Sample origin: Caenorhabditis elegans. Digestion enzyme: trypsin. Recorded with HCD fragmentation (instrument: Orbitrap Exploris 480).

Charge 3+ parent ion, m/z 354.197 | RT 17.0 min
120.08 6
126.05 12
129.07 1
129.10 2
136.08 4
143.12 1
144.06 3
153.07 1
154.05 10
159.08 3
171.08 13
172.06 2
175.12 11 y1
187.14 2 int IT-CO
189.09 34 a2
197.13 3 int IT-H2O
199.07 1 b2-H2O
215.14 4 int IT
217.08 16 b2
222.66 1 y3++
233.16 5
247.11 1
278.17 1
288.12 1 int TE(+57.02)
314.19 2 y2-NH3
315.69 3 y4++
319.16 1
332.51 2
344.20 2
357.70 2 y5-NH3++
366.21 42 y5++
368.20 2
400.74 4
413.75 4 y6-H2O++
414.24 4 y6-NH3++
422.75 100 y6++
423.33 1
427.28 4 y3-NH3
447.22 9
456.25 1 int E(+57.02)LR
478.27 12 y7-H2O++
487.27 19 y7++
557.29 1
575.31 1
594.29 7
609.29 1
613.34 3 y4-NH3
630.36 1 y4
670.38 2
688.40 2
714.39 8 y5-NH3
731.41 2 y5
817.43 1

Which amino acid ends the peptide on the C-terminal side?
Arginine (R)

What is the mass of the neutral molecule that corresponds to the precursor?
1059.569 Da; that is (m/z − 1.00728) times 3.

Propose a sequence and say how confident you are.
SEITE(+57.02)LRR [90%]

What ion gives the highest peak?
Peak at m/z 422.75, assigned y6++: the last 6 residues (ITELRR), charge 2+.

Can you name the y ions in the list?
y1, y3, y4, y5, y6 and y7.

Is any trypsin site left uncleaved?
Missed cleavages: 1; C-terminal to R7.